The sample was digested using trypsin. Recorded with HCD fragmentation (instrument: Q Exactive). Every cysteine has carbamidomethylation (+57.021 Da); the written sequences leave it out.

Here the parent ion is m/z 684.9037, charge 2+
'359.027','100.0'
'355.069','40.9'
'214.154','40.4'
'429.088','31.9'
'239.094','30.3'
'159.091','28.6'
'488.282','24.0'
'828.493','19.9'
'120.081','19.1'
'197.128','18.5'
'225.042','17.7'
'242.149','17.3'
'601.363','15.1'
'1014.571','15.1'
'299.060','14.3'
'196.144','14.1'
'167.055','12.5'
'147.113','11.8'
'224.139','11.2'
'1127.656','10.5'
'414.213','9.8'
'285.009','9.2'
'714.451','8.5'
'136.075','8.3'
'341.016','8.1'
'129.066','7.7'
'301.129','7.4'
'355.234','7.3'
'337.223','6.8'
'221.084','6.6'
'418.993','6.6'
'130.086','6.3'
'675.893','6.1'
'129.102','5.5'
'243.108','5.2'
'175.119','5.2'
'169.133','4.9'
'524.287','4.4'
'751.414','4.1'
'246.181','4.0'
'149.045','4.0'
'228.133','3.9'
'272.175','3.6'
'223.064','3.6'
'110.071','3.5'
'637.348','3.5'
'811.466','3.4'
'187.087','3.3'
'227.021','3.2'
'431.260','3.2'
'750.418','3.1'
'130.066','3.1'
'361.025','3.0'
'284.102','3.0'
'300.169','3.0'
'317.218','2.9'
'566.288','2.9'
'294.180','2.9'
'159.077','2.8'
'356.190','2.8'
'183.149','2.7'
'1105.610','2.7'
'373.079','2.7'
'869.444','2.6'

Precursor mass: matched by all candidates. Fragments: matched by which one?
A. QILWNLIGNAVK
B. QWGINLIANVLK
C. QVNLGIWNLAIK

A

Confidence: very strong
Identified fragments:
a2	214.15
immonium W	159.09
y5	488.28
y8	828.49
b2	242.15
y6	601.36
y9	1014.57
y1	147.11
b2-H2O	224.14
y10	1127.66
int LWN	414.21
y7	714.45
b3	355.23
b3-H2O	337.22
y1-NH3	130.09
precursor-H2O 2+	675.89
y1-H2O	129.10
int GNA	243.11
b4-NH3	524.29
b6-NH3	751.41
y2	246.18
b5-H2O	637.35
y8-NH3	811.47
y4	431.26
y3	317.22
int IGNA	356.19
b10-H2O	1105.61